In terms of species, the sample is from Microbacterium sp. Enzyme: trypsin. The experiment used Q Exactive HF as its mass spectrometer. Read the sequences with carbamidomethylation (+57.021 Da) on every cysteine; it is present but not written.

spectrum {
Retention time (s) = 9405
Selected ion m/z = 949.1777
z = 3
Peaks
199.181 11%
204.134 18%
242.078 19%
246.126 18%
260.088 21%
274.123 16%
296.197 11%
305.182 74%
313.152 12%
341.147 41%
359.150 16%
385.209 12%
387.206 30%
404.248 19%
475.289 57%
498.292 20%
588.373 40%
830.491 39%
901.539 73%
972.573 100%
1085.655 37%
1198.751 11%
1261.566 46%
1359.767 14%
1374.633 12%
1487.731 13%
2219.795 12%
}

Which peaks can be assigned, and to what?
y2 204.13
b3-H2O 242.08
int LC-CO 246.13
b3 260.09
int LC 274.12
y3 305.18
b4-H2O 341.15
b4 359.15
int LAAE 385.21
int LLC 387.21
y4 404.25
y5 475.29
y6 588.37
y8 830.49
y9 901.54
y10 972.57
y11 1085.66
y12 1198.75
b12 1261.57
b13 1374.63
b14 1487.73

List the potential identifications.
  DGSVWSTDKDGILLCLLAAEIIAVTGK (prob. 0.90)

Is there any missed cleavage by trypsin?
1 found, after K9.